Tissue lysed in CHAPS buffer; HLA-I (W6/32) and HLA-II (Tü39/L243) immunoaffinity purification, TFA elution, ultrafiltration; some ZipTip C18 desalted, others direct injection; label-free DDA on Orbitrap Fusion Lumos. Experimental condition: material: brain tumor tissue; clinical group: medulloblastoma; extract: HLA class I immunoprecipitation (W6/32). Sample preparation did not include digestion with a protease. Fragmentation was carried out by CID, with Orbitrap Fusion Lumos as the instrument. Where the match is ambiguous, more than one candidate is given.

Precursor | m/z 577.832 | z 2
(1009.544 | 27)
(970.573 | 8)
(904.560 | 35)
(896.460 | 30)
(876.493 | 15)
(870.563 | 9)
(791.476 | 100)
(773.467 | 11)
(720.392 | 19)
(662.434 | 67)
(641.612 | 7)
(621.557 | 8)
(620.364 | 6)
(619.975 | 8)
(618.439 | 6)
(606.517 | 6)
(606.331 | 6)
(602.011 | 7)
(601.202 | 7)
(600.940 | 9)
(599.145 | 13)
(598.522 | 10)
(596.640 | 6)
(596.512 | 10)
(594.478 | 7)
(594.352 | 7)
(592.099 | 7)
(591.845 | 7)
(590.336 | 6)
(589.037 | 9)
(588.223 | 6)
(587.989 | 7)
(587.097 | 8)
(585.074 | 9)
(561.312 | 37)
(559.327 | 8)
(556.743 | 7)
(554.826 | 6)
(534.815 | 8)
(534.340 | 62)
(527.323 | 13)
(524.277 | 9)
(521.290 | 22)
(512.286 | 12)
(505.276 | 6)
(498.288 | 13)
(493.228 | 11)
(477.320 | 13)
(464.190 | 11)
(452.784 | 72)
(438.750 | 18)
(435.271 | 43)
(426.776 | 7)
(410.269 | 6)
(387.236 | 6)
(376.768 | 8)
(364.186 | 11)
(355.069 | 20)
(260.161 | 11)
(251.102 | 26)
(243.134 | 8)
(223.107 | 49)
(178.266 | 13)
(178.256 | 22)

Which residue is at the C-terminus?
L/I (leucine or isoleucine).

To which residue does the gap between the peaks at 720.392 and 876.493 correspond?
The separation is 156.101, consistent with arginine (R) at residue mass 156.101.

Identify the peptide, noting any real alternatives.
* SYIEKVRFL 0.99

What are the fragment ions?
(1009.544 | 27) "?"
(970.573 | 8) "?"
(904.560 | 35) "y7"
(896.460 | 30) "?"
(876.493 | 15) "b7"
(870.563 | 9) "?"
(791.476 | 100) "y6"
(773.467 | 11) "y6-18"
(720.392 | 19) "b6"
(662.434 | 67) "y5"
(641.612 | 7) "?"
(621.557 | 8) "?"
(620.364 | 6) "?"
(619.975 | 8) "?"
(618.439 | 6) "?"
(606.517 | 6) "?"
(606.331 | 6) "?"
(602.011 | 7) "?"
(601.202 | 7) "?"
(600.940 | 9) "?"
(599.145 | 13) "?"
(598.522 | 10) "?"
(596.640 | 6) "?"
(596.512 | 10) "?"
(594.478 | 7) "?"
(594.352 | 7) "?"
(592.099 | 7) "?"
(591.845 | 7) "?"
(590.336 | 6) "?"
(589.037 | 9) "?"
(588.223 | 6) "?"
(587.989 | 7) "?"
(587.097 | 8) "?"
(585.074 | 9) "?"
(561.312 | 37) "?"
(559.327 | 8) "?"
(556.743 | 7) "?"
(554.826 | 6) "?"
(534.815 | 8) "?"
(534.340 | 62) "y4"
(527.323 | 13) "?"
(524.277 | 9) "?"
(521.290 | 22) "?"
(512.286 | 12) "b8(2+)"
(505.276 | 6) "?"
(498.288 | 13) "?"
(493.228 | 11) "b4"
(477.320 | 13) "?"
(464.190 | 11) "?"
(452.784 | 72) "y7(2+)"
(438.750 | 18) "b7(2+)"
(435.271 | 43) "y3"
(426.776 | 7) "?"
(410.269 | 6) "?"
(387.236 | 6) "y6-18(2+)"
(376.768 | 8) "?"
(364.186 | 11) "b3"
(355.069 | 20) "?"
(260.161 | 11) "?"
(251.102 | 26) "b2"
(243.134 | 8) "internal-IE"
(223.107 | 49) "a2"
(178.266 | 13) "?"
(178.256 | 22) "?"

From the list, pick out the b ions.
b2, b3, b4, b6, b7 and b8.

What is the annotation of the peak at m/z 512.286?
That's b8(2+) at m/z 512.286, in other words the first 8 residues (SYIEKVRF), charge 2+.